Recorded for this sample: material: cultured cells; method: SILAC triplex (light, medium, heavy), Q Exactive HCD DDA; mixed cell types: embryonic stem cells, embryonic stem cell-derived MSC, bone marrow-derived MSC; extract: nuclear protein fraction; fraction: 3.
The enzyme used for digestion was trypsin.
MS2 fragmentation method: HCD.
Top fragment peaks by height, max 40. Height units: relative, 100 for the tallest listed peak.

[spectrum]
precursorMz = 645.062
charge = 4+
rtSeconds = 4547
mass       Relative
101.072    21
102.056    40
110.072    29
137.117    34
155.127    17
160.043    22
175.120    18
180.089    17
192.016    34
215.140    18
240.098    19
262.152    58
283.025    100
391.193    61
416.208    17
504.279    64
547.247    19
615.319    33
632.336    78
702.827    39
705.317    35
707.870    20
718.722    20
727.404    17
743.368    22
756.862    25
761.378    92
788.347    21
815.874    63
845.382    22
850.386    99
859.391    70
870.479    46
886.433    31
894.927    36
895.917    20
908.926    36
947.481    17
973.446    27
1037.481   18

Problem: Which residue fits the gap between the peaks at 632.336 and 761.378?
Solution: The observed gap, 129.042, agrees with the residue mass of glutamate (E), 129.043.

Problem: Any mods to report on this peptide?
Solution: No reportable modification.

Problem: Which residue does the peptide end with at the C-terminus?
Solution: R, that is, arginine.

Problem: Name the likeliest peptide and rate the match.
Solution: RQMMSATAQNREPESVEQLESR, 99%

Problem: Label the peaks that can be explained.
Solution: 175.12 y1 | 262.15 y2 | 391.19 y3 | 504.28 y4 | 632.34 y5 | 761.38 y6 | 947.48 y8 | 886.43 y15++ | 416.21 b3 | 547.25 b4 | 705.32 b6 | 702.83 b12++ | 815.87 b14++ | 859.39 b15++ | 908.93 b16++ | 973.45 b17++ | 1037.48 b18++ | 743.37 y6-H2O | 788.35 b7-H2O | 850.39 b15-H2O++ | 101.07 Q immonium | 102.06 E immonium